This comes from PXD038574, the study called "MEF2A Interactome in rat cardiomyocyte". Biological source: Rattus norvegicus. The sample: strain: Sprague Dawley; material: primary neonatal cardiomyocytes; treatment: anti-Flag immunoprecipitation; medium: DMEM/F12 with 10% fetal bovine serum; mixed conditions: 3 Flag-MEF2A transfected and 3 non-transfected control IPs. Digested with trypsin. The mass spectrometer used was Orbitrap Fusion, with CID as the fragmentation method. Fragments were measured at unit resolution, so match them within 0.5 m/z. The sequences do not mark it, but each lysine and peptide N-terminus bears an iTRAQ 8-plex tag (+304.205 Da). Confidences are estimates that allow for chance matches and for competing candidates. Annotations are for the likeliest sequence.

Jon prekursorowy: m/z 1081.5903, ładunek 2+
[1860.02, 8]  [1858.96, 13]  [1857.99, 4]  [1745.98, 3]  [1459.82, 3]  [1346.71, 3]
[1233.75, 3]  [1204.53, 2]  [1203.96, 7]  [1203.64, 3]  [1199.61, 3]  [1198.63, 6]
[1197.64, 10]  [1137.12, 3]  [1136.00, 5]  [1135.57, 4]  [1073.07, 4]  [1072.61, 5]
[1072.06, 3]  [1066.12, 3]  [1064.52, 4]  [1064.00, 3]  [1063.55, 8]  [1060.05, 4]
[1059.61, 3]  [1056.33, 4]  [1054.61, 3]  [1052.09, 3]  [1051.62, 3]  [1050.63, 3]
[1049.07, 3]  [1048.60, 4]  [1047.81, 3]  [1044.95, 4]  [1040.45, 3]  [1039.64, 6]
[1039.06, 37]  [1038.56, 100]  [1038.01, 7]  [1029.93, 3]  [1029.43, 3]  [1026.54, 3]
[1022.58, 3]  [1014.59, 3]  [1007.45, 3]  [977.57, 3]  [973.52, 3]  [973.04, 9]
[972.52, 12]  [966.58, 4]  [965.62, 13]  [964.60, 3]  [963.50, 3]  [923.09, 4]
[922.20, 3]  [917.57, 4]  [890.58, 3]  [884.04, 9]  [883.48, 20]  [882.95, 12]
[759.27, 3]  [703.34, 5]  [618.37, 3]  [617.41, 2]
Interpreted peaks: y5+ (703.34) | y7+ +FI (963.50) | y9+ +YA (1197.64) | b3+ +LKD (965.62) | b6+ +YAF (1346.71) | b7+ +I (1459.82) | b10+ +HFD (1858.96) | prec-H2O++ (1072.61) | b3+ M+1 (966.58) | y9+ M+1 (1198.63) | b10+ M+1 (1860.02)
Best match: LKDYAFIHFDER (prob. 90%)
Mods: only the fixed ones
Molecular formula: C87[13C]14H152N24[15N]2O26
Explained intensity: 17%
Bonds covered: 5 of 11
Measured neutral mass: 2161.166 Da
Order not fixed by the main ion series: L1-D3, Y4-A5, H8-D10, E11-R12